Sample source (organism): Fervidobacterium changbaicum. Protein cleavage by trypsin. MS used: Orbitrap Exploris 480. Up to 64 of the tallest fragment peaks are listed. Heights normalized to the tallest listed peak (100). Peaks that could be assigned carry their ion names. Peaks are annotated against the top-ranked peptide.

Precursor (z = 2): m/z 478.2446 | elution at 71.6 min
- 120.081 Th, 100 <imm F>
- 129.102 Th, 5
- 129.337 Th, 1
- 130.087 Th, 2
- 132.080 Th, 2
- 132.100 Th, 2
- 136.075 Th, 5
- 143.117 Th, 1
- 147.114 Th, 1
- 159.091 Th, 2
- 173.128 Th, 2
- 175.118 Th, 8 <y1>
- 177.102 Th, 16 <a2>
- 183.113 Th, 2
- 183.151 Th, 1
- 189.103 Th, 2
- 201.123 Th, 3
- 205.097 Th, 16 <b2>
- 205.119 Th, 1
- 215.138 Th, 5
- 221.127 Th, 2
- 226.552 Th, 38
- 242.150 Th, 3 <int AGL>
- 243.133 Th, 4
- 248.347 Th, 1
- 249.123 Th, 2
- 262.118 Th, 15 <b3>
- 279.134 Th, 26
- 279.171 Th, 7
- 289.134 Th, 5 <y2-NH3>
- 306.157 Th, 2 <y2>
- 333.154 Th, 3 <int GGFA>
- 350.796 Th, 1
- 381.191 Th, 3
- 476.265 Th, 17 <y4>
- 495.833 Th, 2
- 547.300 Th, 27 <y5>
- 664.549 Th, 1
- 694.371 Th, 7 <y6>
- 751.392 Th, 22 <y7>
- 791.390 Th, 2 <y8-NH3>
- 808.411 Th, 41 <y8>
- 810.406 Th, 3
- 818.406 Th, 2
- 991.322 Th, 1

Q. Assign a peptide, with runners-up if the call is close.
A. FGGFAGLMR, firm, 99%